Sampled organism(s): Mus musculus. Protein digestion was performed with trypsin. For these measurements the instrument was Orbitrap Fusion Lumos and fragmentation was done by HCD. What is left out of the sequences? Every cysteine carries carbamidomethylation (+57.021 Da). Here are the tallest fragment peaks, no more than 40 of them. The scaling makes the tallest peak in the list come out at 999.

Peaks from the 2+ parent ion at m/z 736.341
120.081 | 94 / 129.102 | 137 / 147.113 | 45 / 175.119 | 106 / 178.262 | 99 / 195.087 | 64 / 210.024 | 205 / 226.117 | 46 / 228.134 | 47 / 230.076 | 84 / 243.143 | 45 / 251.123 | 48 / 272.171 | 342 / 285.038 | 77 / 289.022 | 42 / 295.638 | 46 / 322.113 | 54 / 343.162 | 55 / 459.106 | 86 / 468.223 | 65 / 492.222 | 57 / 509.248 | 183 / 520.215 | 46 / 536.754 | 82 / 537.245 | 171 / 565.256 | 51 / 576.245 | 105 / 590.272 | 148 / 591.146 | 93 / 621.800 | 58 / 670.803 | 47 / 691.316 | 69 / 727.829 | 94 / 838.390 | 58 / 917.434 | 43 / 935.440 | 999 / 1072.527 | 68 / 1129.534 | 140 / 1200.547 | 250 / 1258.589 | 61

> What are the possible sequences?
1. NDLGHPFCENLR - 99%

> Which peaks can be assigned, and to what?
935.440: y7, 509.248: a5, 537.245: b5, 1129.534: y9, 175.119: y1, 120.081: Imm-F, 727.829: p-NH3²⁺, 230.076: b2, 536.754: y8²⁺, 691.316: y5, 468.223: y7²⁺, 195.087: int(GH), 621.800: y10²⁺, 838.390: y6, 343.162: b3, 565.256: y9²⁺, 228.134: int(NL), 670.803: y11-NH3²⁺, 520.215: b5-NH3, 917.434: y7-H2O

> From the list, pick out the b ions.
b2, b3 and b5.

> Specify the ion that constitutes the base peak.
m/z 935.440 is assigned as y7, that is, the last 7 residues (PFCENLR), charge 1+.

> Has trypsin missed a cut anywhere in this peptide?
Count: 0.

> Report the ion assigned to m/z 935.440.
You are looking at y7 at m/z 935.440, which corresponds to the last 7 residues (PFCENLR), charge 1+.